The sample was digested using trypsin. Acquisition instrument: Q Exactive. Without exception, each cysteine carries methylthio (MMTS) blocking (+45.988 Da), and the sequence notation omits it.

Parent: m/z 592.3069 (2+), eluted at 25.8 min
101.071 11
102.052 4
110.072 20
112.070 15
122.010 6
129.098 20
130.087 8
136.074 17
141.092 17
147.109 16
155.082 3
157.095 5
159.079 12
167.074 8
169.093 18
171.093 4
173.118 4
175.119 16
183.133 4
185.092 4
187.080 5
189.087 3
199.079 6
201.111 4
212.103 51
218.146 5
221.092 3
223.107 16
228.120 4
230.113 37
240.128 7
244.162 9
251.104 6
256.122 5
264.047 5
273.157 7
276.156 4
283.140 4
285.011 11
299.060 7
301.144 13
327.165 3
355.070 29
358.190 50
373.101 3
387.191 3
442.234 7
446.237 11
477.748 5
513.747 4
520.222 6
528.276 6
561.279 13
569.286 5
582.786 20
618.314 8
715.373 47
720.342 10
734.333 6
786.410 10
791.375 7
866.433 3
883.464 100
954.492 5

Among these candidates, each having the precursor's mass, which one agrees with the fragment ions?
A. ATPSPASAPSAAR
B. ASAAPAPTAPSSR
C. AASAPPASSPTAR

B, i.e. ASAAPAPTAPSSR.

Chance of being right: 99%
Assigned peaks:
- y9, 883.464
- b3-H2O, 212.103
- y7++, 358.190
- y7, 715.373
- b3, 230.113
- y1, 175.119
- b2, 159.079
- y4, 446.237
- y8, 786.410
- y6, 618.314
- y9++, 442.234
- y10, 954.492
- y10++, 477.748
- PS internal, 185.092
- b4-H2O, 283.140
- y9-NH3, 866.433
- SAAP internal, 327.165